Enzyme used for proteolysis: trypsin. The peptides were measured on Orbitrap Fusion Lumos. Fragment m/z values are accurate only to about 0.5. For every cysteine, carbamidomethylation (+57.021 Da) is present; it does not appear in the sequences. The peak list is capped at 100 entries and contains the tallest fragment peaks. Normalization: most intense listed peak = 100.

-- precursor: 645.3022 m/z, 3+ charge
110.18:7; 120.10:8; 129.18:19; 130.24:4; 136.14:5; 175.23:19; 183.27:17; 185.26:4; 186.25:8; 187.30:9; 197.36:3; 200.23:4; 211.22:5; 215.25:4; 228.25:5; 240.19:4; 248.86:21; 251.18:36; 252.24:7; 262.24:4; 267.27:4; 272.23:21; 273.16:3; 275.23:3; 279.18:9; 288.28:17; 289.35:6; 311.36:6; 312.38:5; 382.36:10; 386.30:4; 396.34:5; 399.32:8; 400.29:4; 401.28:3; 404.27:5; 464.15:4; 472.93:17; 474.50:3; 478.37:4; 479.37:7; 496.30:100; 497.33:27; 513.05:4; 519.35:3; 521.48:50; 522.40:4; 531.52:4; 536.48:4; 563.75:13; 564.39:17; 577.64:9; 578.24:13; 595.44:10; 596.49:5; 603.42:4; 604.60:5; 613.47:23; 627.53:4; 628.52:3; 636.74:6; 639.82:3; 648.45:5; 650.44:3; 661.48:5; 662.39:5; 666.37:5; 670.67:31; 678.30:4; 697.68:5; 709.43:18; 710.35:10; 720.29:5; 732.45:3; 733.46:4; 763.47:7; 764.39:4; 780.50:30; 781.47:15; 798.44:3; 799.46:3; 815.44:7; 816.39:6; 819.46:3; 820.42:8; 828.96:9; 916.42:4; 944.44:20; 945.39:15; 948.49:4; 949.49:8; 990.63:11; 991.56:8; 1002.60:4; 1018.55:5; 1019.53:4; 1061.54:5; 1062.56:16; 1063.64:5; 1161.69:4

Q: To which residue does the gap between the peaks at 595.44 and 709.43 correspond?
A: Observed difference: 113.99. Matching residue: asparagine (N). Residue mass: 114.04.

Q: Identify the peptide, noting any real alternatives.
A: DYFDHHEPIANVPSHR
Confidence in the match: confident, 99%

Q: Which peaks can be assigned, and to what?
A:
110.18 → Imm-H
120.10 → Imm-F
136.14 → Imm-Y
175.23 → y1
248.86 → y4++
251.18 → a2
279.18 → b2
399.32 → y3
472.93 → b7++
478.37 → y4-H2O
496.30 → y4
497.33 → y4 iso1
521.48 → b8++
577.64 → b9++
595.44 → y5
613.47 → b10++
670.67 → b11++
678.30 → b5
709.43 → y6
710.35 → y6 iso1
763.47 → y7-NH3
764.39 → y7-NH3 iso1
780.50 → y7
781.47 → y7 iso1
815.44 → b6
944.44 → b7
945.39 → b7 iso1
990.63 → y9
991.56 → y9 iso1

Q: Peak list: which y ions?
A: y1, y3, y4, y5, y6, y7 and y9.

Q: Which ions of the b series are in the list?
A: b2, b5, b6, b7, b8, b9, b10 and b11.

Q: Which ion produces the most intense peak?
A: The peak at m/z 496.30 is y4: the last 4 residues (PSHR), charge 1+.